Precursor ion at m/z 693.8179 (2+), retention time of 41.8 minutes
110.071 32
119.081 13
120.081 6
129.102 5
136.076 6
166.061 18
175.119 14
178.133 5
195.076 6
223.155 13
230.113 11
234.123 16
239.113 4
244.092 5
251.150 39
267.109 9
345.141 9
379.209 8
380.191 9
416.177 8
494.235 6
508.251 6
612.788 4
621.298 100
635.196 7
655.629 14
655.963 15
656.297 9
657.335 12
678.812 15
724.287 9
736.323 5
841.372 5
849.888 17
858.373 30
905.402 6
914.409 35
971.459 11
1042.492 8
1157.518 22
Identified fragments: 120.081 = immonium F, 136.076 = immonium Y, 175.119 = y1, 230.113 = b2, 345.141 = b3, 379.209 = y3, 416.177 = b4, 494.235 = y4, 858.373 = y7, 971.459 = y8, 1042.492 = y9, 1157.518 = y10
First choice: TQDAIYSNDFGR (confidence 0.99)
Modified residues: none
Precursor mass error: +0.1 ppm
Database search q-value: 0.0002
From protein: BnaCnng28630D protein (BnaCnng28630D, A0A078J095)
Protein positions: 278-289
Observed mass: 1385.621 Da
Order not shown by the fragments: T1-Q2, Y6-N8, F10-G11

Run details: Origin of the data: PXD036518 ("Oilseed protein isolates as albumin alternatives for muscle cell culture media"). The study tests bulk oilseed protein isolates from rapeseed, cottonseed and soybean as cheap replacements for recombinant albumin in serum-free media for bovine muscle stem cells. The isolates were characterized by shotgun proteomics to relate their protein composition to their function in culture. Experimental condition: organism: Brassica napus; material: rapeseed protein isolate; extract: alkaline extraction, acid precipitation, soluble at pH 7.2, ultrafiltration 3 kDa. The proteins had been digested by trypsin. Run on Orbitrap Exploris 480, fragmented with HCD.